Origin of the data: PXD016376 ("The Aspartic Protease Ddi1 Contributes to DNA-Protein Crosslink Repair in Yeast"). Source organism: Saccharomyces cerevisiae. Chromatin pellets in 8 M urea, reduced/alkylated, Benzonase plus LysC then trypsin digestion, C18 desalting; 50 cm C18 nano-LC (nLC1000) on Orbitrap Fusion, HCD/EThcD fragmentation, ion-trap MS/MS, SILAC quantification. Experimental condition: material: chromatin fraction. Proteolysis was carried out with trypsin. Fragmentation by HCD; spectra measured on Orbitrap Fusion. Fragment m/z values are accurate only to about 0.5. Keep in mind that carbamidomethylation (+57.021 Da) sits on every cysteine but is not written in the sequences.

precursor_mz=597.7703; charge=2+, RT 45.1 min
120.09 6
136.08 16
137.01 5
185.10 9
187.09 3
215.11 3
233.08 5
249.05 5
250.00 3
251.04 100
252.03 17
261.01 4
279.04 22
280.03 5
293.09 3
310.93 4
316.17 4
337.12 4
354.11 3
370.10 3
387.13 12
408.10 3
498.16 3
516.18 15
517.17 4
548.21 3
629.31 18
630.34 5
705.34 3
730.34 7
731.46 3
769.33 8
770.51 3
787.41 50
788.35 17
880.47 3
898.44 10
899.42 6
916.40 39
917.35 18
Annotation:
Y immonium: 136.08
y1: 185.10
a2: 251.04
b2-H2O: 261.01
b2: 279.04
y2: 316.17
y3-NH3: 370.10
y3: 387.13
b3: 408.10
y4-H2O: 498.16
y4: 516.18
y4 isotope: 517.17
b5-H2O: 548.21
y5: 629.31
y5 isotope: 630.34
y6: 730.34
y6 isotope: 731.46
y7-H2O: 769.33
y7-H2O isotope: 770.51
y7: 787.41
y7 isotope: 788.35
y8-H2O: 898.44
y8: 916.40
y8 isotope: 917.35
Leading candidate: DYEGTLEAMR[Label:13C(6)15N(4)] (confident, 99%)
Molecular formula: C43[13C]6H77N9[15N]4O19S | Calculated mass: 1193.5262 Da | Matched intensity: 83% | Backbone bonds with an ion: 8 of 9 | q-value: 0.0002 | From protein: Myosin-3 (MYO3, P36006) | Order not fixed by the main ion series: D1-Y2